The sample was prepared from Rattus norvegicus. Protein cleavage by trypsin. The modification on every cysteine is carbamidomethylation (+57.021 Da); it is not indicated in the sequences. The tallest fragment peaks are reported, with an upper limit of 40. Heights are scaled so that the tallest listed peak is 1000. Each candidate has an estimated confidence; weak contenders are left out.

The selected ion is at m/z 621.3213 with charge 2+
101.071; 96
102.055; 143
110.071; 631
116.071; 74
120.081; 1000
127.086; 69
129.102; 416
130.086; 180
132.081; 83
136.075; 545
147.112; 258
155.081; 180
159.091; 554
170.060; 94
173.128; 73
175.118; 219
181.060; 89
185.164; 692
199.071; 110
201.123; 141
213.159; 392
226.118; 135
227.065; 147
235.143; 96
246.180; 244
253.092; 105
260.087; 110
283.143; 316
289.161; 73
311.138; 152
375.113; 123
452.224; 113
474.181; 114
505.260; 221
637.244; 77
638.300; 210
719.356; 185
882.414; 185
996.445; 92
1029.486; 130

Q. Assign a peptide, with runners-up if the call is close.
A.
  VLFYVDSGDVK [0.99]

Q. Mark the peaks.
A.
imm F: 120.081
y1-H2O: 129.102
y1-NH3: 130.086
imm Y: 136.075
y1: 147.112
a2: 185.164
b2: 213.159
y2: 246.180
int DSG: 260.087
int FY-CO: 283.143
int FY: 311.138
int DSGD: 375.113
y5: 505.260
y7: 719.356
y8: 882.414
y9: 1029.486